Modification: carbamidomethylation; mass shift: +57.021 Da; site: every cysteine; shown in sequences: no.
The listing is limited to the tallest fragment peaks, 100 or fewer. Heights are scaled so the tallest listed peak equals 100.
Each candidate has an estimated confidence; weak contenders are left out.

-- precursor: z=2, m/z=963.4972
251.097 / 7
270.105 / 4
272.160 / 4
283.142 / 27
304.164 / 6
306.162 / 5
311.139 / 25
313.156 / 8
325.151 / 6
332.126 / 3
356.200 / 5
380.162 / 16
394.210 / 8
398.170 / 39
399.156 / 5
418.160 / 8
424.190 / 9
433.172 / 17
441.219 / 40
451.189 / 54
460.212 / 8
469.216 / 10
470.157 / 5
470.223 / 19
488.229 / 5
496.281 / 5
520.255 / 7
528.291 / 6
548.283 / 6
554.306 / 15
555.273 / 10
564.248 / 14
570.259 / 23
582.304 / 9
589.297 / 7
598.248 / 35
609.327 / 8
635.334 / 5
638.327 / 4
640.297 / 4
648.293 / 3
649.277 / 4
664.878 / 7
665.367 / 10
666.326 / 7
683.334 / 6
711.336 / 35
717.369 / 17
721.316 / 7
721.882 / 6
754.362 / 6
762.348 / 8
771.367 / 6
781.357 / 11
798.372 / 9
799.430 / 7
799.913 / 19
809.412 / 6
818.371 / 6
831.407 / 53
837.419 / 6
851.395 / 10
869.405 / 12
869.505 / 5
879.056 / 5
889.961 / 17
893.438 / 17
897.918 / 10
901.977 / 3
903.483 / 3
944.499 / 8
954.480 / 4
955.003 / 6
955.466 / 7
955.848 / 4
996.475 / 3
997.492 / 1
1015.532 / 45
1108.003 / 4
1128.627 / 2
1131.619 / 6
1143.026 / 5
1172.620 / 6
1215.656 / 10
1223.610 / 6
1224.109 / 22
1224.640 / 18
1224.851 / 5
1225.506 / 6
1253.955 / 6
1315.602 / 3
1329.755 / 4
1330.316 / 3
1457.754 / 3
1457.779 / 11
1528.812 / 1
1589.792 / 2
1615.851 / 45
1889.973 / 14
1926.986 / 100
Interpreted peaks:
| m/z | ion |
|---|---|
| 272.160 | int SLA |
| 283.142 | a2 |
| 304.164 | y2 |
| 311.139 | b2 |
| 380.162 | b3-H2O |
| 398.170 | b3 |
| 424.190 | y3-NH3 |
| 441.219 | y3 |
| 451.189 | b4-H2O |
| 469.216 | b4 |
| 554.306 | y4 |
| 570.259 | a5 |
| 598.248 | b5 |
| 664.878 | y11²⁺ |
| 711.336 | b6 |
| 717.369 | y5 |
| 798.372 | b7 |
| 799.430 | y14-H2O²⁺ |
| 799.913 | y14-NH3²⁺ |
| 831.407 | y6 |
| 889.961 | y15²⁺ |
| 893.438 | b8-H2O |
| 944.499 | y7 |
| 954.480 | p-H2O²⁺ |
| 1015.532 | y8 |
| 1128.627 | y9 |
| 1215.656 | y10 |
| 1457.779 | y12 |
| 1528.812 | y13 |
| 1615.851 | y14 |
First choice: FYSAEISLALNYLHER [0.99]
PTMs: none
Chemical formula: C89H132N22O26
Precursor mass error: +6.0 ppm
Matched intensity: 52%
Bond coverage: 14 of 15
Protein match: Protein kinase C iota type (PRKCI, P41743)
Order not fixed by the main ion series: E15-R16

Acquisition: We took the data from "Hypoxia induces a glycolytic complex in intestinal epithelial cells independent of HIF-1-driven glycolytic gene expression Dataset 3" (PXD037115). The sample material stems from Homo sapiens. Sample details: strain: Caco-2; material: cells. Proteolytic enzyme: trypsin. Mass spectrometer: Q Exactive. Multiply charged fragments may be listed at their singly charged m/z, since the data were charge-deconvoluted.